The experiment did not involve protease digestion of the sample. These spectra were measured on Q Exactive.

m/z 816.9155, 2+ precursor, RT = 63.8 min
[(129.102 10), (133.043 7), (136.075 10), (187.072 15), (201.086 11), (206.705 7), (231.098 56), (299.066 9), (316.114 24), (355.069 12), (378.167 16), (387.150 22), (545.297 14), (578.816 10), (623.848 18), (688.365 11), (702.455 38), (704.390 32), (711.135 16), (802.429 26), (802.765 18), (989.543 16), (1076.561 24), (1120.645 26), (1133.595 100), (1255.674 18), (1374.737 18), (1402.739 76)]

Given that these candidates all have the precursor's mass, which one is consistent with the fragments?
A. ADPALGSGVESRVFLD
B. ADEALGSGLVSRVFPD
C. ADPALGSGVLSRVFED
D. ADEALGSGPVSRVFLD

ADEALGSGLVSRVFPD, choice B. Match counts for b and y ions: 1 for A, 11 for B, 1 for C and 7 for D.

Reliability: 0.99
Fragment matches: y11+ (1133.595) | b14+ (1402.739) | y2+ (231.098) | y10+ (1076.561) | b3+ (316.114) | b4+ (387.150) | b13+ (1255.674) | a14+ (1374.737) | y12++ (623.848) | y3+ (378.167) | y9+ (989.543) | b2+ (187.072) | internal EA (201.086)